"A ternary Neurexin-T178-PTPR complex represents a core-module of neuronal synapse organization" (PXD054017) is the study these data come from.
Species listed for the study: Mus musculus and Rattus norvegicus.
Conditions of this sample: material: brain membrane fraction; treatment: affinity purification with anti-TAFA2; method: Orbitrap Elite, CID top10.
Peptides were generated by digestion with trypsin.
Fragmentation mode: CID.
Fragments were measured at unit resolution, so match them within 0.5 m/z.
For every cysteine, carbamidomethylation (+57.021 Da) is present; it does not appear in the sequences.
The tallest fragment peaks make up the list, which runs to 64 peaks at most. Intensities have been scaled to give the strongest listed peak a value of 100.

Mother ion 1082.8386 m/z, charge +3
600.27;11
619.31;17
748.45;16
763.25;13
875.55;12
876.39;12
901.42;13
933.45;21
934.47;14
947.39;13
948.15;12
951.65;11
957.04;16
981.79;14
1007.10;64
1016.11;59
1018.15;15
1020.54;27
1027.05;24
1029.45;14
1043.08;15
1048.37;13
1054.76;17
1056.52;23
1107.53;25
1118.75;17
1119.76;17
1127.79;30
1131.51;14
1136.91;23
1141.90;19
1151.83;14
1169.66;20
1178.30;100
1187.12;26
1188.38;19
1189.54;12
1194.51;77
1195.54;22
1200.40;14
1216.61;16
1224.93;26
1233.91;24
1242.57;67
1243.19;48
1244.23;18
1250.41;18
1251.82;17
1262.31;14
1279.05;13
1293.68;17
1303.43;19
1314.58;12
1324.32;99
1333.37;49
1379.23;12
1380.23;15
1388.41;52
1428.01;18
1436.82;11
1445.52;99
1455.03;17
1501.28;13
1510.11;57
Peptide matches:
1. DIENQYET(-18.01)QITQIEHEVSSSGQEVQSSAK (0.30)
2. DIENQYE(-18.01)TQITQIEHEVSSSGQEVQSSAK (0.25)
3. DIENQYETQIT(-18.01)QIEHEVSSSGQEVQSSAK (0.20)
4. DIENQYETQITQIE(-18.01)HEVSSSGQEVQSSAK (0.05)
Annotated peaks (best match): 600.27 [b5] | 619.31 [y6] | 748.45 [y7] | 763.25 [b6] | 876.39 [y8] | 901.42 [y17++] | 933.45 [y9] | 934.47 [y9 M+1] | 947.39 [a8] | 1007.10 [y27+++ or y19-H2O++] | 1016.11 [y19++] | 1018.15 [b17-H2O++] | 1020.54 [y10] | 1027.05 [b17++] | 1107.53 [y11] | 1178.30 [y22++] | 1194.51 [y12] | 1195.54 [y12 M+1] | 1216.61 [b10] | 1242.57 [y23++] | 1293.68 [y13] | 1314.58 [b23++] | 1324.32 [y24++] | 1388.41 [y25++] | 1445.52 [y26++ or b12] | 1510.11 [y27++]